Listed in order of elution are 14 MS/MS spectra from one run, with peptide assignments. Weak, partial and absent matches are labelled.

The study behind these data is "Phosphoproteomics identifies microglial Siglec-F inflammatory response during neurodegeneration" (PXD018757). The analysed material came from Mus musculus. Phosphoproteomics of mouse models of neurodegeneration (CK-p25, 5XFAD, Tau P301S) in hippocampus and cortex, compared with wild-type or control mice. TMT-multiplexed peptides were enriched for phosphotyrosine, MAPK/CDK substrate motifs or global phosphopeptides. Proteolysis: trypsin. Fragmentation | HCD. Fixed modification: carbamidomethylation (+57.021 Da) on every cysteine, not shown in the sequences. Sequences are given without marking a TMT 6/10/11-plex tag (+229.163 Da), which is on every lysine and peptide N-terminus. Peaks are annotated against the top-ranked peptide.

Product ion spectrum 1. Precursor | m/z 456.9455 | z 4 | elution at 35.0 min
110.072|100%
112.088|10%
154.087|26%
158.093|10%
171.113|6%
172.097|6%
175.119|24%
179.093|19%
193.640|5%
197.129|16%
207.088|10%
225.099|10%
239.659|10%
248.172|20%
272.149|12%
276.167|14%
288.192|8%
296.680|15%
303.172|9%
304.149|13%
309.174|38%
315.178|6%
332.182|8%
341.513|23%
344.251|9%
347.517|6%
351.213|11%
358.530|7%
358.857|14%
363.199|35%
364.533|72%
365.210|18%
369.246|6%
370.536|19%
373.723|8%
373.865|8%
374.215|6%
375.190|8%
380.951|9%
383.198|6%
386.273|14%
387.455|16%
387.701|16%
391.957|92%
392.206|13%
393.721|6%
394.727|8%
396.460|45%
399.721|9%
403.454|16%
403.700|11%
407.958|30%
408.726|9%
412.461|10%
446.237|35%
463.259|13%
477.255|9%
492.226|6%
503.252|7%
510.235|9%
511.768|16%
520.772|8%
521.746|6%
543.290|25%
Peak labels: imm. H 110.072, y4-CH4SO 446.237, y3 363.199, y5-CH4SO 543.290, y1 175.119, b4-H3PO4^2 365.210, b3-H3PO4^2 296.680, y2 276.167, b1 386.273, y5^2 304.149, y5-CH4SO^2 272.149, imm. R-NH3 112.088, y1-NH3 158.093, y4 510.235, b5-H3PO4^2 408.726, b6-H3PO4^2 477.255, y4-H2O 492.226, b1^2 193.640
Peptide: RHS(ph)HSHS(ph)PM(ox)STR [strong, 90%]; else RHSHS(ph)HS(ph)PM(ox)STR [very weak, 5%]
PTMs: phosphorylation on S3, phosphorylation on S7 and oxidation on M9
Precursor error: +2.1 ppm
Protein: Transformer-2 protein homolog beta (Tra2b, P62996)
Protein positions: 93-104
Measured neutral mass: 1823.753 Da

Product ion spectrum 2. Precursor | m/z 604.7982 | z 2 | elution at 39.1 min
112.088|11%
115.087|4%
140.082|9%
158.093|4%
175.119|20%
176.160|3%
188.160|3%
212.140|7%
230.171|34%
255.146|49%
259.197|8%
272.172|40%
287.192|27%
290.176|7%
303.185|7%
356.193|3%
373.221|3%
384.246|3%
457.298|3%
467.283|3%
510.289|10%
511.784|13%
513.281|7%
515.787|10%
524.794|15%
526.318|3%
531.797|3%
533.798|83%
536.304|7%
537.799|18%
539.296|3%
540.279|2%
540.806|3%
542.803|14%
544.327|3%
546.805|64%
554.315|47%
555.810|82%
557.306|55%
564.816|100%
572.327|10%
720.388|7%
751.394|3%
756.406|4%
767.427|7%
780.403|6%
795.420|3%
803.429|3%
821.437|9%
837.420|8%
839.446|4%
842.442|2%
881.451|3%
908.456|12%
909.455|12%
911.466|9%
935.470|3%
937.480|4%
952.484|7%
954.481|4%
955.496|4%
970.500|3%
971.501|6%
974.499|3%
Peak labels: precursor-H3PO4^2 555.810, y5 557.306, y2-NH3 255.146, b4-H3PO4 554.315, y2 272.172, cleaved tag 230.171, b1 287.192, y1 175.119, imm. R-NH3 112.088, a1 259.197, y1-NH3 158.093, b7-H3PO4 839.446, y5-H2O 539.296, b2 384.246, a3 457.298, b3-H2O 467.283, y3-NH3 356.193, y3 373.221, y5-NH3 540.279
Peptide: GPTS(ph)PSTPR [strong, 85%]; else GPT(ph)SPSTPR [very weak, 10%]
PTMs: phosphorylation on S4
Precursor error: +1.4 ppm
Protein: Neural proliferation differentiation and control protein 1 (Npdc1, Q64322)
Protein positions: 233-241
Measured neutral mass: 1207.582 Da

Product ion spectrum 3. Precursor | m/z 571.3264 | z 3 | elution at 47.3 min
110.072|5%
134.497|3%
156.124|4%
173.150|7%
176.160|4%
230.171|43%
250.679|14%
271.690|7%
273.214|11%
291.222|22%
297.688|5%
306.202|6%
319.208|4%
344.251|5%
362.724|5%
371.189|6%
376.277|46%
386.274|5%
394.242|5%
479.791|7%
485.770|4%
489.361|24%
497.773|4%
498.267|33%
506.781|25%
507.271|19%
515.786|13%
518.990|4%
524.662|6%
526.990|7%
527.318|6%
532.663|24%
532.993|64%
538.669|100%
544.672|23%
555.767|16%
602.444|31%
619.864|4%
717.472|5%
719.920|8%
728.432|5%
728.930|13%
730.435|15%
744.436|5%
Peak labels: precursor-H3PO4^3 538.669, y1 376.277, cleaved tag 230.171, y3 602.444, b7-H3PO4^2 506.781, y2 489.361, b7^2 555.767, b2^2 271.690, b3-H3PO4^2 306.202, y4 717.472, b1 386.274, b9-H3PO4^2 619.864
Peptide: RRS(ph)ASQDLIK [strong, 85%]; else RRSAS(ph)QDLIK [very weak, 10%]
PTMs: phosphorylation on S3
Precursor error: +1.5 ppm
Protein: LIM and calponin homology domains-containing protein 1 (Limch1, Q3UH68)
Protein positions: 375-384
Measured neutral mass: 1710.957 Da

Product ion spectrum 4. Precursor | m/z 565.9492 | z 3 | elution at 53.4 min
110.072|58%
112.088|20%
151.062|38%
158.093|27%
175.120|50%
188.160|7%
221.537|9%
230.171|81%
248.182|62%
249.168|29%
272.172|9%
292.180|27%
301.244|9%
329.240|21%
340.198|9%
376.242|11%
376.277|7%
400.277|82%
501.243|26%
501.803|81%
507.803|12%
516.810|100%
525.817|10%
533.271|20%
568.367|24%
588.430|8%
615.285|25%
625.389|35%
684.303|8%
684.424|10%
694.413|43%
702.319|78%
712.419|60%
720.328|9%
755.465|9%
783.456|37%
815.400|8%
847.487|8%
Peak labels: b2 400.277, cleaved tag 230.171, y7-H3PO4 702.319, b6 712.419, y1 175.120, b6-H2O 694.413, b7 783.456, b5 625.389, y1-NH3 158.093, y5-H3PO4 501.243, y6-H3PO4 615.285, b4 568.367, b1 329.240, imm. R-NH3 112.088, a6 684.424, a7 755.465, a1 301.244, y14^2 684.303, y8-H3PO4 815.400
Peptide: VAPAGSAISNAS(ph)GER [very strong, 98%]
PTMs: phosphorylation on S12
Precursor error: +3.9 ppm
Protein: E3 ubiquitin-protein ligase MIB1 (Mib1, Q80SY4)
Protein positions: 400-414
Measured neutral mass: 1694.826 Da

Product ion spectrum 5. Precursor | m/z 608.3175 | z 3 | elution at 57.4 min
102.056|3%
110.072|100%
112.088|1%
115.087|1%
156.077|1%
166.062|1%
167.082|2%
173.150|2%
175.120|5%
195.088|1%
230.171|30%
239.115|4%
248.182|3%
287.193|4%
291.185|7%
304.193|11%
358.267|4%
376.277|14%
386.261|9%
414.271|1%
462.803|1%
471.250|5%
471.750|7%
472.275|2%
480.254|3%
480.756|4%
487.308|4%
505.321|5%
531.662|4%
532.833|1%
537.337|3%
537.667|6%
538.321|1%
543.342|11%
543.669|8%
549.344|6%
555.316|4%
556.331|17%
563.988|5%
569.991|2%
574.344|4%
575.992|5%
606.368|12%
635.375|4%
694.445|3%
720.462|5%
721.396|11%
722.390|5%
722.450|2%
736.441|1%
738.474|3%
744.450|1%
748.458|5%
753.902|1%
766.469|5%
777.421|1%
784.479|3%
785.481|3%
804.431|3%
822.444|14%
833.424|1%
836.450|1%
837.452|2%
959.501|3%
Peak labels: imm. H 110.072, cleaved tag 230.171, b4-H3PO4 556.331, y1 376.277, y5 822.444, y3 606.368, y4 721.396, b2 386.261, y2 505.321, y6-H2O^2 471.250, b6-H3PO4 766.469, b1 287.193, a2 358.267, b3 487.308, HT internal 239.115, y6 959.501, y5-H2O 804.431, y6^2 480.254, imm. E 102.056
Peptide: GVTS(ph)PLHTDTEK [strong, 90%]
PTMs: phosphorylation on S4
Precursor error: +1.5 ppm
Protein: NHS-like protein 2 (Nhsl2, B1AXH1)
Protein positions: 1052-1063
Measured neutral mass: 1821.931 Da

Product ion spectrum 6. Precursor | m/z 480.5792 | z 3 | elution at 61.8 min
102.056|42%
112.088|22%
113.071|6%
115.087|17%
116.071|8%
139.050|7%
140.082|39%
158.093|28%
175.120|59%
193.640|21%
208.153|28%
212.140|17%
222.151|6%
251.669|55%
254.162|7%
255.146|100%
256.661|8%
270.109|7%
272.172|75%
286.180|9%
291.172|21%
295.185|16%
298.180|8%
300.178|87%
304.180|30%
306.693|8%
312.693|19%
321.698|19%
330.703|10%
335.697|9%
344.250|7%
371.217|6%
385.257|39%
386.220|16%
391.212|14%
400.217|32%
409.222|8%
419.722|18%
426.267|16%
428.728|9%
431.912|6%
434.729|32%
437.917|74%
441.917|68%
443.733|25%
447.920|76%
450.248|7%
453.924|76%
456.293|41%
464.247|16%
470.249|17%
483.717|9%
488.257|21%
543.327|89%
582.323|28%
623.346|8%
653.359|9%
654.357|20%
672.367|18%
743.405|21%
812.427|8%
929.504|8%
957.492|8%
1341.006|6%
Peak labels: y2-NH3 255.146, y5 543.327, b4-H3PO4^2 300.178, precursor-H3PO4^3 447.920, y2 272.172, y1 175.120, imm. E 102.056, y4 456.293, y3 385.257, b6-H3PO4^2 400.217, y1-NH3 158.093, b7-H3PO4^2 443.733, imm. R-NH3 112.088, b1^2 193.640, y7 743.405, y6-H2O 654.357, y6 672.367, b2-NH3 426.267, b5-H3PO4^2 335.697, b7-H2O^2 483.717, b3-H3PO4^2 256.661, b8-H3PO4 957.492, y8-H2O 812.427, y2-H2O 254.162, b2^2 222.151
Peptide: RGS(ph)SAESALPR [weak, 50%]; else RGSS(ph)AESALPR [weak, 50%]
Protein: Striated muscle-specific serine/threonine-protein kinase (Speg, Q62407)
Protein positions: 2017-2027
Measured neutral mass: 1438.716 Da

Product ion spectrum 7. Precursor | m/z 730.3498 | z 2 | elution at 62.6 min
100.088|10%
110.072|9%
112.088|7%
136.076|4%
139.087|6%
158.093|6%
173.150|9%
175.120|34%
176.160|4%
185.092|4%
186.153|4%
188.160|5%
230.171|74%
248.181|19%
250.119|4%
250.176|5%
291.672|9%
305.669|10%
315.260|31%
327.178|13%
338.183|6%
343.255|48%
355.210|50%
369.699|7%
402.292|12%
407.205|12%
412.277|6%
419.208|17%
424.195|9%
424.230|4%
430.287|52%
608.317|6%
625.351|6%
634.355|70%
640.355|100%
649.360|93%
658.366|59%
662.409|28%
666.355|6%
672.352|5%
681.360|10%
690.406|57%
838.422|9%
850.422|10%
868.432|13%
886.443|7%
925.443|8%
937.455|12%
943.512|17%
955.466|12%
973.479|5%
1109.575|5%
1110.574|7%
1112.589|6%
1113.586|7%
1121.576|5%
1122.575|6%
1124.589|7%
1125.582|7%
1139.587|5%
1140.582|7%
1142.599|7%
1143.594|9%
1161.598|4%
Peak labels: cleaved tag 230.171, b4 690.406, b2 430.287, y3-CH4SO 355.210, b1 343.255, y1 175.120, a1 315.260, a4 662.409, y3 419.208, b7-H3PO4 943.512, a2 402.292, precursor-H3PO4^2 681.360, imm. R-NH3 112.088, b2-H2O 412.277, y1-NH3 158.093, imm. Y 136.076
Peptide: LSPYPSS(ph)PM(ox)R [strong, 85%]; else LSPYPS(ph)SPM(ox)R [very weak, 15%]
PTMs: phosphorylation on S7 and oxidation on M9
Precursor error: +4.8 ppm
Protein: WD repeat-containing protein 47 (Wdr47, Q8CGF6)
Protein positions: 291-300
Measured neutral mass: 1458.685 Da

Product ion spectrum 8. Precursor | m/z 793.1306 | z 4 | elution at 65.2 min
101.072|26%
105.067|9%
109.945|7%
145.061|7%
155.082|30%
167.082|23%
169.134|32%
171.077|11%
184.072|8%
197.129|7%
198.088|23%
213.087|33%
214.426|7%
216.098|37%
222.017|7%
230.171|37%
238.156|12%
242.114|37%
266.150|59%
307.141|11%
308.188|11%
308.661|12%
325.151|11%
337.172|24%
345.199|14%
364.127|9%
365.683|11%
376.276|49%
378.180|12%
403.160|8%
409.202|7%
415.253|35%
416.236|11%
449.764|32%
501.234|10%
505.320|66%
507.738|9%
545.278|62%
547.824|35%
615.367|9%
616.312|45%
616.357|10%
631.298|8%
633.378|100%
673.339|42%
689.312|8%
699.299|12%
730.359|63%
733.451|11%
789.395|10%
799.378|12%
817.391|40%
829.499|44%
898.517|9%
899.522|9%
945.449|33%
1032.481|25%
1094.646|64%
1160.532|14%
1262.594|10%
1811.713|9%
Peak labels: y3 633.378, y2 505.320, y8-H3PO4 1094.646, b6 730.359, b3 545.278, y1 376.276, b4 616.312, y5 829.499, b5 673.339, b7 817.391, SQ internal 216.098, PGS internal 242.114, cleaved tag 230.171, y8-H3PO4^2 547.824, y5^2 415.253, b8 945.449, y6-H3PO4^2 449.764, PV-CO internal 169.134, PG internal 155.082, imm. Q 101.072, b9 1032.481, SQ-H2O internal 198.088, b1 345.199, b10 1160.532, b7-H2O 799.378, b2 416.236, y3-H2O^2 308.188, a7 789.395, PGSTAS internal 501.234, y3-NH3 616.357, y6-H3PO4+i 899.522, y6-H3PO4 898.517, PVS(ph) internal 364.127, y3-H2O 615.367, PV internal 197.129, GS internal 145.061
Peptide: DAEAGGSQSQTPGSTASSEPVS(ph)PVQEK [very strong, 99%]
PTMs: phosphorylation on S22
Precursor error: +2.1 ppm
Protein: Rho GTPase-activating protein 32 (Arhgap32, Q811P8)
Protein positions: 835-861
Measured neutral mass: 3168.493 Da

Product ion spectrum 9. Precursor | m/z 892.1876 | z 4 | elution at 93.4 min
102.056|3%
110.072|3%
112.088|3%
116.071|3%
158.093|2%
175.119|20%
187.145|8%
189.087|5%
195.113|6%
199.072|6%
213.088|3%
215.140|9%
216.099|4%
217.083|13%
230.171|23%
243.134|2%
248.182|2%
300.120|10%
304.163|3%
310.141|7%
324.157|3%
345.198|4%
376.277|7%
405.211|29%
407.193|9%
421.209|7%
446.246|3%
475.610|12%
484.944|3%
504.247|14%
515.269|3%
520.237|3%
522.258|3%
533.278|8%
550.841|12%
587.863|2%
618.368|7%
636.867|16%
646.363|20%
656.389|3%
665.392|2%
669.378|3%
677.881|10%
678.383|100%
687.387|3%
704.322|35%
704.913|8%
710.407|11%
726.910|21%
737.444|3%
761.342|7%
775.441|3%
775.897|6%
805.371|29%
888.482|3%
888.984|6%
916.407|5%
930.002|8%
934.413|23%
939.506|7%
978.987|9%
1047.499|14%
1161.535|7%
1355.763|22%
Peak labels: b9-H3PO4^2 678.383, y6 704.322, y7 805.371, y3 405.211, y8 934.413, cleaved tag 230.171, b9-H3PO4 1355.763, b10-H3PO4^2 726.910, y1 175.119, b4 646.363, b8^2 636.867, y9 1047.499, TD internal 217.083, b6^2 550.841, PSD internal 300.120, b14-H2O^2 978.987, TI internal 215.140, TI-CO internal 187.145, b3 533.278, y10 1161.535, PPPE internal 421.209, a4 618.368, TD-H2O internal 199.072, b10^2 775.897, PP internal 195.113, b13-H3PO4^2+i 888.984, TS internal 189.087, y8-H2O 916.407, b1 345.198, TN internal 216.099, b13-H3PO4^2 888.482, PPPET internal 522.258, b3-H2O 515.269, imm. R-NH3 112.088, b11-H3PO4^2 775.441, y2 304.163, PPE internal 324.157, b2 446.246, imm. E 102.056, y4 520.237, LE internal 243.134, y1-NH3 158.093
Peptide: DTSLPKGDT(ph)PPPETITDTNLETPSDTER [very strong, 99%]
PTMs: phosphorylation on T9
Precursor error: +2.4 ppm
Protein: Capping protein inhibiting regulator of actin like (Cracdl, E9Q3M9)
Protein positions: 652-679
Measured neutral mass: 3564.721 Da

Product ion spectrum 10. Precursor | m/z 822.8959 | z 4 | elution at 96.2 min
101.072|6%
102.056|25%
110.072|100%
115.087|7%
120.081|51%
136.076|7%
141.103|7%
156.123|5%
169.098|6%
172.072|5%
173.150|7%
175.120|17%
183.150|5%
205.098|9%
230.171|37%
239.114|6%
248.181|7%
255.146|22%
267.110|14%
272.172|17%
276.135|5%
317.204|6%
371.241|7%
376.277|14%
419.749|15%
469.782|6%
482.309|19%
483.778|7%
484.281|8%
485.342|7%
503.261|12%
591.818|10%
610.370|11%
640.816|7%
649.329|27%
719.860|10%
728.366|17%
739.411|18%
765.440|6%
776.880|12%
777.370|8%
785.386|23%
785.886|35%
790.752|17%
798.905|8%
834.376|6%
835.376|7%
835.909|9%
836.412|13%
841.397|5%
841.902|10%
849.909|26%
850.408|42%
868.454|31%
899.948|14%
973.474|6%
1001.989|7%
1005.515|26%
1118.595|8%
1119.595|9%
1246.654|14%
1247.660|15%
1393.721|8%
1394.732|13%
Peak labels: imm. H 110.072, imm. F 120.081, b13-H3PO4^2+i 850.408, cleaved tag 230.171, b12-H3PO4^2+i 785.886, y7 868.454, b9-H3PO4^2 649.329, y8 1005.515, b13-H3PO4^2 849.909, imm. E 102.056, b12-H3PO4^2 785.386, y2-NH3 255.146, y4 482.309, y6 739.411, y2 272.172, y1 175.120, b11-H3PO4^2 728.366, y11+i 1247.660, b5-H3PO4^2 419.749, y11 1246.654, HE internal 267.110, y12+i 1394.732, y8^2 503.261, y5 610.370, b8-H3PO4^2 591.818, y9+i 1119.595, FG internal 205.098, y9 1118.595, y12 1393.721, b6-H3PO4^2+i 484.281, b6-H3PO4^2 483.778, b2 485.342, imm. Q 101.072, b12^2 834.376, HE-CO internal 239.114, FGA internal 276.135, GN internal 172.072
Peptide: VRHFS(ph)QSEDTGNEVFGALHEEQPLPR [very strong, 99%]
PTMs: phosphorylation on S5
Precursor error: -0.6 ppm
Protein: Ral GTPase-activating protein subunit alpha-1 (Ralgapa1, Q6GYP7)
Protein positions: 768-793
Measured neutral mass: 3287.554 Da

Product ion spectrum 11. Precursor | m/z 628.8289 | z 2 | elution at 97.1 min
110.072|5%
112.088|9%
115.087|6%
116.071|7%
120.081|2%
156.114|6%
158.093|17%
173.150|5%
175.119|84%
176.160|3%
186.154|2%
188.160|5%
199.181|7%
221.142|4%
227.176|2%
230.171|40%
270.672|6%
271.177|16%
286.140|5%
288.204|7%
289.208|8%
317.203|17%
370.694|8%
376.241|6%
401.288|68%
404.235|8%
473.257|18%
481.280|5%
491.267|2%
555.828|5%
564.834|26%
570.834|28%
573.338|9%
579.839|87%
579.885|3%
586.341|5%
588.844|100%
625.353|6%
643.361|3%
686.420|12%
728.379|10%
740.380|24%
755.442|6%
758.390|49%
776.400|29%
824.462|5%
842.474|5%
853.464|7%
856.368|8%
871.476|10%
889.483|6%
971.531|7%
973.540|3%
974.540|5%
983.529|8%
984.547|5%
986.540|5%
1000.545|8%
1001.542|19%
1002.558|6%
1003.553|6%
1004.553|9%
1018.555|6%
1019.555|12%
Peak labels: precursor-H3PO4^2 579.839, y1 175.119, y3 401.288, b6-H3PO4 758.390, cleaved tag 230.171, b3-H3PO4 473.257, y1-NH3 158.093, b1 317.203, y2-NH3 271.177, y6 686.420, b7-H3PO4 871.476, imm. R-NH3 112.088, y5 573.338, a1 289.208, b6 856.368, b2 404.235, y2 288.204, LL-CO internal 199.181, y7-H3PO4 755.442, a2 376.241, b4-H3PO4 586.341, LGD internal 286.140, y8-H3PO4 842.474, b5-H3PO4 643.361, LL internal 227.176
Peptide: SSS(ph)LGDLLR [very strong, 99%]
PTMs: phosphorylation on S3
Precursor error: +4.5 ppm
Protein: Pleckstrin homology domain-containing family O member 2 (Plekho2, Q8K124)
Protein positions: 393-401
Measured neutral mass: 1255.643 Da

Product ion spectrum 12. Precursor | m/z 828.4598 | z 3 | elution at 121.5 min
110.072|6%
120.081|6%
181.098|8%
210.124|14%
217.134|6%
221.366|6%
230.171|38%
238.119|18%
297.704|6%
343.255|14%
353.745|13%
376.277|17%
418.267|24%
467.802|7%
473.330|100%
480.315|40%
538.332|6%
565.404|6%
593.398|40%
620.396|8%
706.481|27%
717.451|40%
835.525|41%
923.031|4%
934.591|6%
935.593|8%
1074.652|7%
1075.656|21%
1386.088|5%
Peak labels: y2 473.330, b5 835.525, b2 480.315, y4 717.451, b3 593.398, cleaved tag 230.171, b4 706.481, b5^2 418.267, y1 376.277, b1 343.255, b4^2 353.745, y3 620.396, b8-H3PO4 1074.652, b6^2 467.802, imm. H 110.072, imm. F 120.081, b6 934.591, a3 565.404
Peptide: LHIIEVGT(ph)PPTGNQPFPK [strong, 85%]; else LHIIEVGTPPT(ph)GNQPFPK [very weak, 15%]
PTMs: phosphorylation on T8
Precursor error: +7.4 ppm
Measured neutral mass: 2482.358 Da

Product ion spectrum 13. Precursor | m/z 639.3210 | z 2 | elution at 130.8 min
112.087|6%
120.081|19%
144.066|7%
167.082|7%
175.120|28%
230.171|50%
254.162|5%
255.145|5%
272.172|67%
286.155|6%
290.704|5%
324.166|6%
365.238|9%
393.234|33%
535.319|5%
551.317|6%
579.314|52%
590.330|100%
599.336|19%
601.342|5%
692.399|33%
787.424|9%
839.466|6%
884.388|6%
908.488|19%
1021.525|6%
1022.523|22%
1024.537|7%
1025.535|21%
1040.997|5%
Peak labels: precursor-H3PO4^2 590.330, y2 272.172, b2 579.314, cleaved tag 230.171, b1 393.234, b3 692.399, y1 175.120, imm. F 120.081, b5-H3PO4 908.488, y6-H3PO4 787.424, a1 365.238, a2 551.317, imm. R-NH3 112.087, b4 839.466, y2-NH3 255.145, y5-H3PO4 601.342, y2-H2O 254.162
Peptide: YWLFS(ph)PR [very strong, 99%]
PTMs: phosphorylation on S5
Precursor error: +5.2 ppm
Protein: Isoform 2 of Phosphatidylinositol 4-phosphate 5-kinase type-1 gamma (Pip5k1c, O70161-2)
Protein positions: 581-587
Measured neutral mass: 1276.627 Da

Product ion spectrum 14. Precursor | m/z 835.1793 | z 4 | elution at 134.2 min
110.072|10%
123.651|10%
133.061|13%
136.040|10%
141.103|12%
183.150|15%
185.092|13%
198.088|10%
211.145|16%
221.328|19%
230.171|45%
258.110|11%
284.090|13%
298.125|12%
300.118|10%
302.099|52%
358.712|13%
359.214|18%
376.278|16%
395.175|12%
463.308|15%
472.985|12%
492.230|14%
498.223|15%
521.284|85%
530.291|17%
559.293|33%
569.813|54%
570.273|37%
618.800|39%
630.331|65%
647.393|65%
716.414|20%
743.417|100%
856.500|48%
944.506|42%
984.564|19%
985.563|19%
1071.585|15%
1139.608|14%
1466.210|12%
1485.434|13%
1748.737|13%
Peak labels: b5 743.417, y8-H3PO4^2 521.284, y4 647.393, b4 630.331, y9-H3PO4^2 569.813, b6 856.500, cleaved tag 230.171, y7-H3PO4 944.506, y9^2 618.800, y8^2 570.273, b3 559.293, y5-H3PO4 716.414, b7+i 985.563, b7 984.564, b1 359.214, y1 376.278, PI internal 211.145, b8 1071.585, PI-CO internal 183.150, y2 463.308, y5-H3PO4^2 358.712, SP internal 185.092, DSP internal 300.118
Peptide: EAEALLQSM(ox)GLTTDSPIVPPPMS(ph)PSSK [very strong, 99%]
PTMs: oxidation on M9 and phosphorylation on S23
Precursor error: +7.2 ppm
Protein: Cytoplasmic dynein 1 intermediate chain 2 (Dync1i2, O88487)
Protein positions: 59-85
Measured neutral mass: 3336.688 Da